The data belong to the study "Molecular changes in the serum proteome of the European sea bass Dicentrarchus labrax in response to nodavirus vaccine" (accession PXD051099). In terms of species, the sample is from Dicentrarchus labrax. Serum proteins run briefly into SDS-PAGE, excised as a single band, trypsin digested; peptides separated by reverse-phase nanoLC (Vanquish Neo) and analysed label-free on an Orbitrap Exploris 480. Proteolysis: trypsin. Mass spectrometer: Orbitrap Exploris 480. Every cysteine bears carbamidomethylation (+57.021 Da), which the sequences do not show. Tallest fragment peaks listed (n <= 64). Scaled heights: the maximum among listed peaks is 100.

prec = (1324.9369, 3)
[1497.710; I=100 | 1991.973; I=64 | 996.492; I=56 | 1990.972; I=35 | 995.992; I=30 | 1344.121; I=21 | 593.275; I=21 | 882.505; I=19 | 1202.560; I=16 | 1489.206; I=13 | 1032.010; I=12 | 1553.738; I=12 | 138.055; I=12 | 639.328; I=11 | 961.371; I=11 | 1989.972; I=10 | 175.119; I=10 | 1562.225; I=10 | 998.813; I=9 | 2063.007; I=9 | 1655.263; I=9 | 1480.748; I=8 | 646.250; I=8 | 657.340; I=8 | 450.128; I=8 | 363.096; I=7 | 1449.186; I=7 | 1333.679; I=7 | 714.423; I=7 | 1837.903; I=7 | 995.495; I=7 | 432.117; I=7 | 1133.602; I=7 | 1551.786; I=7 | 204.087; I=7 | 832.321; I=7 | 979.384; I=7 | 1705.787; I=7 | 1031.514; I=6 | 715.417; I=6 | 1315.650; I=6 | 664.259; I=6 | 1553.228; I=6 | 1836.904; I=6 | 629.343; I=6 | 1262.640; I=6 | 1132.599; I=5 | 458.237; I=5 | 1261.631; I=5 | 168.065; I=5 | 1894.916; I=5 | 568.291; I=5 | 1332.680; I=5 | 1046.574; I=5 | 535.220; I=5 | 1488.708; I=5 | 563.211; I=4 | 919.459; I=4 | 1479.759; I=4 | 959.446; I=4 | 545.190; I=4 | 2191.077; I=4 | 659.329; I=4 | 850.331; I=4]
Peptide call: CSDSLTWEPPIPADLQCINENTFVPEGQCRPGER
Assignment confidence: 0.90
Modified residues: only the fixed ones; Mass error: +0.3 ppm; Bond coverage: 13 of 33; Species: Dicentrarchus labrax
Fragment annotation: y1 +R (175.119) | y4 +PGE (458.237) | y8 (959.446) | y10++ +PE (593.275) | y20++ (1202.560) | y23++ +PAD (1344.121) | y25++ +PI (1449.186) | y26++ +P (1497.710) | y27++ +E (1562.225) | y28++ +W (1655.263) | y29++ +T (1705.787) | b3 +CSD (363.096) | b4 +S (450.128) | b5 +L (563.211) | b6 +T (664.259) | b7 +W (850.331) | b8 +E (979.384) | y26-H2O++ (1488.708) | y26-NH3++ (1489.206) | y27-H2O++ (1553.228) | b4-H2O (432.117) | b6-H2O (646.250) | b7-H2O (832.321) | b8-H2O (961.371) | a5 (535.220) | y27-H2O++ iso1 (1553.738)